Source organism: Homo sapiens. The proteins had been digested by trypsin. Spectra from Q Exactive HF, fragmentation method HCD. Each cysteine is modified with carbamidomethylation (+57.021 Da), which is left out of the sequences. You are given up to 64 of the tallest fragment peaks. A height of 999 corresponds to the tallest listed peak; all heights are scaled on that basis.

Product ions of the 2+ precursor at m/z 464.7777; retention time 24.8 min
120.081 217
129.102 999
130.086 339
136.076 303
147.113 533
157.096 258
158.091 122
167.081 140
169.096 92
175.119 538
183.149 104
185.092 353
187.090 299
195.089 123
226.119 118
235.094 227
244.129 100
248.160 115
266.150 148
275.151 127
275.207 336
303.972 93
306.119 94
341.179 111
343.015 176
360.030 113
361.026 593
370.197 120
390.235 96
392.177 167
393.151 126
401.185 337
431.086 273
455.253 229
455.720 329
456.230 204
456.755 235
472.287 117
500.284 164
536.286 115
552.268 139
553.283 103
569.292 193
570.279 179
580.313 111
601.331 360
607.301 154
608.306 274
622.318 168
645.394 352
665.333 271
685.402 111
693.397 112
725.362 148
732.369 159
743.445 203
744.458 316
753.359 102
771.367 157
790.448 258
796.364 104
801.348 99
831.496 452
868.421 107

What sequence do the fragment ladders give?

The precursor ion at m/z 464.7777 carries charge 2+, so its neutral mass is 927.541 Da.

Start at 19.018 (water plus a proton) and follow the y series from the C-terminus:
y1 147.113: +128.095 = K
y2 275.207: +128.094 = K
y3 390.235: +115.028 = D
y 645.394: +255.159 = perhaps R + V (order unknown)
y 744.458: +99.064 = V
y 831.496: +87.038 = S
What is left from the last y ion to MH+: 97.05 = P

Here is the b series, read from the N-terminus and starting from a proton (1.007):
b2 185.092: +184.085 = perhaps P + S (order unknown)
b 341.179: +156.087 = perhaps R, or G + V (order unknown)

Across the two ladders, b 341.179 to the complement of y 645.394: 57.02 = G
Across the two ladders, b 341.179 to the complement of y 390.235: 198.14 = possibly V + V

These singly charged ions give only part of the sequence: PSVG<198.14>DKK.

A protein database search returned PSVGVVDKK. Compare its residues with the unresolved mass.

VV accounts for the 198.14 gap (calc. 198.137).
Calculated mass 927.539 Da; observed 927.541 Da.

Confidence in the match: very high, 99%
Ions assigned: 129.102 [y1-H2O] | 147.113 [y1] | 831.496 [y8] | 185.092 [b2] | 645.394 [y6] | 130.086 [y1-NH3] | 275.207 [y2] | 744.458 [y7] | 157.096 [a2] | 266.150 [b3-H2O] | 167.081 [b2-H2O] | 226.119 [int SVG-H2O] | 341.179 [b4] | 244.129 [int SVG] | 390.235 [y3]